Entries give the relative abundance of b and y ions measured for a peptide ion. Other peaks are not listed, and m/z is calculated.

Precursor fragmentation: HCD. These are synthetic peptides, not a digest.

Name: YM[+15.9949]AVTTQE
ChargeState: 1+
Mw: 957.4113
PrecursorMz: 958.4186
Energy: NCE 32
mz_array: [276.119, 311.106, 377.167, 382.143, 478.214, 481.212, 582.259]
intensity_array: [13, 75, 7, 100, 6, 21, 6]
annotation: ["y2", "b2", "y3", "b3", "y4", "b4", "b5"]

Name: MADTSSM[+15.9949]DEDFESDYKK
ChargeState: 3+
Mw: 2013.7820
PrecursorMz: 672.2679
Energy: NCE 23
mz_array: [147.113, 203.085, 318.112, 419.159, 458.724, 638.272, 640.330, 711.790, 755.306, 769.373, 798.822, 849.346, 906.859, 916.441, 942.378, 1031.468]
intensity_array: [1, 26, 8, 4, 2, 1, 7, 1, 9, 2, 22, 23, 100, 3, 55, 3]
annotation: ["y1", "b2", "b3", "b4", "y7²⁺", "y10²⁺", "y5", "y11²⁺", "y12²⁺", "y6", "y13²⁺", "y14²⁺", "y15²⁺", "y7", "y16²⁺", "y8"]

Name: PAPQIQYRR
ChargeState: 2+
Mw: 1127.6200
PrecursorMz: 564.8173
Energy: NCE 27
mz_array: [169.097, 175.119, 394.208, 480.772, 494.283, 507.293, 516.291, 622.342, 635.351, 735.426, 863.485, 954.516, 960.537]
intensity_array: [8, 15, 2, 100, 1, 1, 16, 3, 2, 2, 1, 9, 4]
annotation: ["b2", "y1", "b4", "y7²⁺", "y3", "b5", "y8²⁺", "y4", "b6", "y5", "y6", "b8", "y7"]

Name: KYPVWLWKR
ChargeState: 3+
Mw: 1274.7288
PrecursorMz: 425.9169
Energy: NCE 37
mz_array: [175.119, 245.150, 292.166, 301.692, 303.214, 389.218, 394.732, 444.266, 488.287, 489.293, 492.793, 574.324, 602.377, 674.366, 788.457, 887.525, 984.578]
intensity_array: [69, 3, 8, 2, 30, 3, 9, 6, 9, 100, 11, 1, 71, 2, 94, 30, 6]
annotation: ["y1", "y3²⁺", "b2", "y4²⁺", "y2", "b3", "y5²⁺", "y6²⁺", "b4", "y3", "y7²⁺", "y8²⁺", "y4", "b5", "y5", "y6", "y7"]

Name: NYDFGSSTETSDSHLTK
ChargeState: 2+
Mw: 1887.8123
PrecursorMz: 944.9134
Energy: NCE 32
mz_array: [147.113, 248.160, 278.114, 361.245, 393.140, 498.303, 540.209, 559.770, 585.336, 597.230, 646.802, 675.313, 684.262, 700.362, 748.847, 771.294, 787.394, 806.360, 888.442, 1017.485, 1118.532, 1205.564, 1292.596, 1349.618, 1496.686, 1611.713]
intensity_array: [7, 20, 100, 15, 87, 16, 6, 2, 41, 7, 3, 7, 8, 12, 14, 4, 27, 8, 44, 32, 42, 51, 38, 100, 47, 38]
annotation: ["y1", "y2", "b2", "y3", "b3", "y4", "b4", "y10²⁺", "y5", "b5", "y12²⁺", "y13²⁺", "b6", "y6", "y14²⁺", "b7", "y7", "y15²⁺", "y8", "y9", "y10", "y11", "y12", "y13", "y14", "y15"]

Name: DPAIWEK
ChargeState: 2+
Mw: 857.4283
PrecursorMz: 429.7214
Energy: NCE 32
mz_array: [147.113, 213.087, 276.155, 284.124, 372.208, 397.208, 462.235, 575.319, 646.356, 743.409]
intensity_array: [43, 44, 48, 55, 66, 5, 100, 55, 97, 6]
annotation: ["y1", "b2", "y2", "b3", "y6²⁺", "b4", "y3", "y4", "y5", "y6"]

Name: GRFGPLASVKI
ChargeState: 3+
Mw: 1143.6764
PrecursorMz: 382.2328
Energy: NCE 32
mz_array: [132.102, 209.614, 214.130, 258.140, 260.197, 314.682, 359.265, 361.198, 418.220, 446.297, 515.273, 517.334, 628.357, 630.419, 699.394]
intensity_array: [2, 1, 7, 27, 45, 1, 6, 5, 100, 15, 4, 19, 17, 2, 2]
annotation: ["y1", "b4²⁺", "b2", "b5²⁺", "y2", "b6²⁺", "y3", "b3", "b4", "y4", "b5", "y5", "b6", "y6", "b7"]

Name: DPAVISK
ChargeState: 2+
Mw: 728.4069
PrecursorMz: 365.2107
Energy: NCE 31
mz_array: [147.113, 213.087, 234.145, 284.124, 307.697, 347.229, 383.193, 446.297, 496.277, 517.334, 614.387]
intensity_array: [37, 26, 100, 27, 40, 51, 5, 26, 1, 56, 6]
annotation: ["y1", "b2", "y2", "b3", "y6²⁺", "y3", "b4", "y4", "b5", "y5", "y6"]